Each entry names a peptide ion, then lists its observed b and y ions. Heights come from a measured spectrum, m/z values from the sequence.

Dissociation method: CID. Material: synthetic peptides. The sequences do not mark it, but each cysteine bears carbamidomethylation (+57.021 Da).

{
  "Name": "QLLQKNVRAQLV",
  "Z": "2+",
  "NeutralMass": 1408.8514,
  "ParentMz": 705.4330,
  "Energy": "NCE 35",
  "peakList": [[242.150, 0.109, "b2"], [355.234, 0.109, "b3"], [400.243, 0.236, "y7^2"], [430.266, 0.036, "y4"], [464.290, 0.036, "y8^2"], [483.293, 0.109, "b4"], [490.804, 0.091, "b8^2"], [526.322, 0.146, "b9^2"], [528.320, 0.109, "y9^2"], [584.862, 0.255, "y10^2"], [586.367, 0.273, "y5"], [590.352, 0.164, "b10^2"], [611.388, 0.127, "b5"], [641.404, 0.400, "y11^2"], [646.893, 1.000, "b11^2"], [685.436, 0.200, "y6"], [799.478, 0.436, "y7"], [824.499, 0.073, "b7"], [927.573, 0.364, "y8"], [980.600, 0.073, "b8"], [1051.637, 0.109, "b9"], [1055.632, 0.182, "y9"], [1168.716, 0.146, "y10"]]
}

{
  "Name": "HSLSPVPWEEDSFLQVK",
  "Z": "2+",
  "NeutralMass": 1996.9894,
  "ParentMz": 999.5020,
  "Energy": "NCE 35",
  "peakList": [[338.182, 0.030, "b3"], [374.240, 0.020, "y3"], [425.214, 0.100, "b4"], [487.324, 0.030, "y4"], [522.267, 0.010, "b5"], [547.772, 0.020, "y9^2"], [621.336, 0.380, "b6"], [634.392, 0.020, "y5"], [689.338, 0.360, "y11^2"], [718.388, 0.010, "b7"], [721.424, 0.250, "y6"], [738.872, 0.060, "y12^2"], [756.344, 0.020, "b13^2"], [787.398, 0.030, "y13^2"], [812.886, 0.020, "b14^2"], [830.914, 0.040, "y14^2"], [836.451, 0.060, "y7"], [876.915, 0.030, "b15^2"], [887.457, 0.040, "y15^2"], [904.468, 0.060, "b8"], [926.449, 0.070, "b16^2"], [930.973, 0.010, "y16^2"], [965.494, 0.190, "y8"], [1033.510, 0.090, "b9"], [1094.536, 0.130, "y9"], [1162.553, 0.070, "b10"], [1277.580, 0.140, "b11"], [1280.616, 0.040, "y10"], [1364.612, 0.020, "b12"], [1377.668, 1.000, "y11"], [1476.737, 0.040, "y12"], [1511.680, 0.050, "b13"], [1573.790, 0.420, "y13"], [1624.764, 0.070, "b14"], [1660.822, 0.190, "y14"], [1752.823, 0.050, "b15"], [1773.906, 0.120, "y15"], [1851.891, 0.040, "b16"], [1860.938, 0.030, "y16"]]
}

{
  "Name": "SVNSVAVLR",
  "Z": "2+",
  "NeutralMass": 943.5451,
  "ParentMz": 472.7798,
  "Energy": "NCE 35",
  "peakList": [[175.119, 0.040, "y1"], [187.108, 0.240, "b2"], [288.203, 0.140, "y2"], [301.151, 0.100, "b3"], [379.730, 0.180, "y7^2"], [387.271, 0.180, "y3"], [388.183, 0.110, "b4"], [458.309, 1.000, "y4"], [487.251, 0.210, "b5"], [557.377, 0.170, "y5"], [558.288, 0.110, "b6"], [644.409, 0.170, "y6"], [657.357, 0.040, "b7"], [758.452, 0.840, "y7"], [770.441, 0.020, "b8"]]
}

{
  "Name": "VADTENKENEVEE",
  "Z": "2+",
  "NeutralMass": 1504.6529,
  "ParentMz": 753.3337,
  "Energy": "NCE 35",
  "peakList": [[277.103, 0.170, "y2"], [376.171, 0.080, "y3"], [387.187, 0.020, "b4"], [501.230, 0.050, "b9^2"], [505.214, 0.040, "y4"], [516.230, 0.070, "b5"], [565.752, 0.200, "b10^2"], [610.768, 0.020, "y10^2"], [615.286, 0.260, "b11^2"], [619.257, 0.050, "y5"], [630.273, 0.320, "b6"], [668.281, 0.090, "y11^2"], [679.807, 0.960, "b12^2"], [703.799, 0.070, "y12^2"], [758.368, 0.030, "b7"], [876.395, 0.070, "y7"], [887.411, 0.130, "b8"], [990.437, 0.140, "y8"], [1001.453, 0.060, "b9"], [1119.480, 0.040, "y9"], [1130.496, 0.330, "b10"], [1220.528, 0.010, "y10"], [1229.564, 1.000, "b11"], [1335.555, 0.040, "y11"], [1358.607, 0.020, "b12"]]
}

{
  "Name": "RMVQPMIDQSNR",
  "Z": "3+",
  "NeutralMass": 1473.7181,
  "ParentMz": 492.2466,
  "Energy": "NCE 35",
  "peakList": [[175.119, 0.080, "y1"], [252.630, 0.040, "y4^2"], [258.142, 0.060, "b4^2"], [288.149, 0.020, "b2"], [289.162, 0.070, "y2"], [306.668, 0.400, "b5^2"], [310.143, 0.120, "y5^2"], [366.685, 0.180, "y6^2"], [372.188, 0.510, "b6^2"], [376.194, 0.180, "y3"], [387.217, 0.040, "b3"], [428.730, 1.000, "b7^2"], [432.206, 0.030, "y7^2"], [480.732, 0.910, "y8^2"], [486.244, 0.160, "b8^2"], [504.252, 0.140, "y4"], [515.276, 0.380, "b4"], [544.761, 0.020, "y9^2"], [550.273, 0.220, "b9^2"], [593.789, 0.140, "b10^2"], [612.329, 0.070, "b5"], [619.279, 0.640, "y5"], [650.810, 0.220, "b11^2"], [659.816, 0.100, "y11^2"], [732.363, 0.520, "y6"], [743.369, 0.300, "b6"], [856.453, 0.220, "b7"], [960.457, 0.030, "y8"], [971.480, 0.010, "b8"]]
}